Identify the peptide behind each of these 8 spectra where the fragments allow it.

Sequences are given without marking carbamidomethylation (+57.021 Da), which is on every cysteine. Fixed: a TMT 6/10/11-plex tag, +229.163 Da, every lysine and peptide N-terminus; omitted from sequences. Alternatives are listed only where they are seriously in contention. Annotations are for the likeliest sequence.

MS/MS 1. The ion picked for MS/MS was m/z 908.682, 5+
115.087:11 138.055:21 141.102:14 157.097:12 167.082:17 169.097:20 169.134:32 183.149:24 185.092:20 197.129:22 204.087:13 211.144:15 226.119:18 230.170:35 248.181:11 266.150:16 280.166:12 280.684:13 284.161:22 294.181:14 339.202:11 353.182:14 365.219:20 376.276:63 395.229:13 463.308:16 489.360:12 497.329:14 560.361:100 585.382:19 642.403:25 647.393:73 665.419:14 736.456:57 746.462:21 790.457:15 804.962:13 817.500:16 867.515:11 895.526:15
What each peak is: none made
Candidate peptides: unidentified
Precursor neutral mass: 4538.374 Da

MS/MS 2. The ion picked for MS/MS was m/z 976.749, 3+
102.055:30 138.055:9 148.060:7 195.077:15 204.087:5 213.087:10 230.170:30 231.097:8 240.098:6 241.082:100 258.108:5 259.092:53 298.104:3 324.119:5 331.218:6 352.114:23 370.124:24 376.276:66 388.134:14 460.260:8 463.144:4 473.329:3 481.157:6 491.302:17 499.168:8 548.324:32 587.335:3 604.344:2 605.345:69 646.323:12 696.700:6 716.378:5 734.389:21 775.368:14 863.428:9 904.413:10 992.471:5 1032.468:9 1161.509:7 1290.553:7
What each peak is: 376.28 [y1]; 491.30 [y2]; 548.32 [y3]; 605.35 [y4]; 734.39 [y5]; 863.43 [y6]; 992.47 [y7]; 331.22 [b1]; 460.26 [b2]; 646.32 [b4]; 775.37 [b5]; 904.41 [b6]; 1032.47 [b7]; 1161.51 [b8]; 1290.55 [b9]; 587.34 [y4-H2O]; 716.38 [y5-H2O]; 231.10 [int. EE-CO]; 240.10 [int. EQ-H2O]; 241.08 [int. EE-H2O]; 258.11 [int. EQ]; 259.09 [int. EE]; 370.12 [int. EEE-H2O]; 388.13 [int. EEE]; 102.06 [E immonium]; 230.17 [cleaved tag]
Candidate peptides:
1) TEGEEEQEEEEEEEEEEGGDK at M+1	0.99
Organism: Homo sapiens | Precursor neutral mass: 2927.225 Da (M+1 peak) | Residues whose order the peaks leave open: G3-E4

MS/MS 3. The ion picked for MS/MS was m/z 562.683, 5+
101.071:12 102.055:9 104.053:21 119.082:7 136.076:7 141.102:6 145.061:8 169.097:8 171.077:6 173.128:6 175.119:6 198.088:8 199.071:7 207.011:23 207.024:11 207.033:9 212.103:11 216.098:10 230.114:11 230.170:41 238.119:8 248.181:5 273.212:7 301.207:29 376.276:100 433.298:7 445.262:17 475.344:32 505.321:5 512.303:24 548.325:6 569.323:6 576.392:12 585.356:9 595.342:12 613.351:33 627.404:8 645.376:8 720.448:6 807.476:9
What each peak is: none made
Candidate peptides: unidentified
Precursor neutral mass: 2808.379 Da

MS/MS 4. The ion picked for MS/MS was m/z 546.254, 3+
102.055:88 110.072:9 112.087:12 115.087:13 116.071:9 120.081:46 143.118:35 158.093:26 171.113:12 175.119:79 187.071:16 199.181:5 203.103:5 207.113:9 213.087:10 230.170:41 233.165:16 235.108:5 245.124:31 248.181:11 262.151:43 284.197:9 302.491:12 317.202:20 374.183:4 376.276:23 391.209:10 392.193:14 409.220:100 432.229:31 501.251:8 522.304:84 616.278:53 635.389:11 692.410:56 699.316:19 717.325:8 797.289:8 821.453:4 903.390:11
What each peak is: none made
Candidate peptides: unknown
Precursor neutral mass: 1635.740 Da

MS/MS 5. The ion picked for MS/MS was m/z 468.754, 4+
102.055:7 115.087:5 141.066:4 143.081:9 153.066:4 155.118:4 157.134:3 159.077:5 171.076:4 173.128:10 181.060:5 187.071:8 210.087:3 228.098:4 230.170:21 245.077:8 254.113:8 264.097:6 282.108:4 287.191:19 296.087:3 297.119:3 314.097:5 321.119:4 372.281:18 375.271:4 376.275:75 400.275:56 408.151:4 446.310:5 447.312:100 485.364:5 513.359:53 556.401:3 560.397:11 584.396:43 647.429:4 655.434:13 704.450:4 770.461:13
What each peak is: none made
Candidate peptides: none found
Precursor neutral mass: 1870.987 Da

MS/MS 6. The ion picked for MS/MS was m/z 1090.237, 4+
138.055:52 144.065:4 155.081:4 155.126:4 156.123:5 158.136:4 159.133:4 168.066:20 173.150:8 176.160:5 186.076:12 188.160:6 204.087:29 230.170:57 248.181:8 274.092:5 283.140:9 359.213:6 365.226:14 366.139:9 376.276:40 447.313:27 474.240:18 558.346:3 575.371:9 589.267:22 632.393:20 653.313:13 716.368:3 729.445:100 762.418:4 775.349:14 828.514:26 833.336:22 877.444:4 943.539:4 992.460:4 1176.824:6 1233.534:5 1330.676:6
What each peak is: 376.28 [y1]; 447.31 [y2]; 575.37 [y3]; 632.39 [y4]; 729.45 [y5]; 365.23 [y5^2+]; 828.51 [y6]; 943.54 [y7]; 1330.68 [y10]; 359.21 [b1]; 474.24 [b2]; 589.27 [b3]; 833.34 [b5]; 653.31 [b7^2+]; 775.35 [b9^2+]; 1176.82 [b23^3+]; 558.35 [y3-NH3]; 155.08 [int. PG]; 283.14 [int. PGQ]; 230.17 [cleaved tag]
Candidate peptides:
1) EDDEDKDEDEEDEEDKEEDEEEDVPGQAK at M+2	0.90
Organism: Homo sapiens | Precursor neutral mass: 4356.919 Da (M+2 peak) | Residues whose order the peaks leave open: E4-D5, K6-D7, E8-D9, E10-D19

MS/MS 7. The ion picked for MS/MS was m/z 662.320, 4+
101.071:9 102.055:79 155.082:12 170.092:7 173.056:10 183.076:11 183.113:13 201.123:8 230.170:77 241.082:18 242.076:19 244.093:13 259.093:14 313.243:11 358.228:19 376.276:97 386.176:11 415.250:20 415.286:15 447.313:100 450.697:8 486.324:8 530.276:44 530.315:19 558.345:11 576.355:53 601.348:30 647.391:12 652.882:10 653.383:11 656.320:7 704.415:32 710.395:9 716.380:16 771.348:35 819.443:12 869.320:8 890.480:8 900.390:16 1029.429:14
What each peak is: 376.28 [y1]; 447.31 [y2]; 576.36 [y3]; 647.39 [y4]; 704.42 [y5]; 819.44 [y6]; 890.48 [y7]; 652.88 [y9^2+]; 710.40 [y10^2+]; 358.23 [b2]; 415.25 [b3]; 530.28 [b4]; 869.32 [b7]; 558.35 [y3-H2O]; 656.32 [b6-H3PO4]; 771.35 [b7-H3PO4]; 900.39 [b8-H3PO4]; 1029.43 [b9-H3PO4]; 173.06 [int. GD]; 241.08 [int. EE-H2O]; 244.09 [int. AGD]; 259.09 [int. EE]; 415.29 [int. GK]; 486.32 [int. GKA]; 530.32 [int. DGK]; 601.35 [int. DGKA]; 102.06 [E immonium]; 230.17 [cleaved tag]; 653.38 [y9^2+ 13C]
Candidate peptides:
1) GAGDGS[+79.9663]DEEVDGKADGAEAK at M+1	0.99
Organism: Homo sapiens | Precursor neutral mass: 2645.251 Da (M+1 peak) | Residues whose order the peaks leave open: G1-A2, G5-D7, E8-V10, G12-K13

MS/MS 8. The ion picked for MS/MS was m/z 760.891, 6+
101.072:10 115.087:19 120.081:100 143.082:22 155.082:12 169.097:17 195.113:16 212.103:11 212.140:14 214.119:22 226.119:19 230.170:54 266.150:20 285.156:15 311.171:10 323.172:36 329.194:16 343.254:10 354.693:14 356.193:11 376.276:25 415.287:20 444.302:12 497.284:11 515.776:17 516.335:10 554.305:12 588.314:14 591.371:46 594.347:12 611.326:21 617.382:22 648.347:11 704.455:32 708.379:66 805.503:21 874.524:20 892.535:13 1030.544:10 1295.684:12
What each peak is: none made
Candidate peptides: not identified
Precursor neutral mass: 4559.302 Da

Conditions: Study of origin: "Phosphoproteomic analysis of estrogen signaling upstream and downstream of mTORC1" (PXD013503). The sample was taken from Homo sapiens. Cells digested with trypsin, TMT-labelled, phosphopeptide-enriched and fractionated; LC-MS/MS on a Q Exactive. Measured on Q Exactive.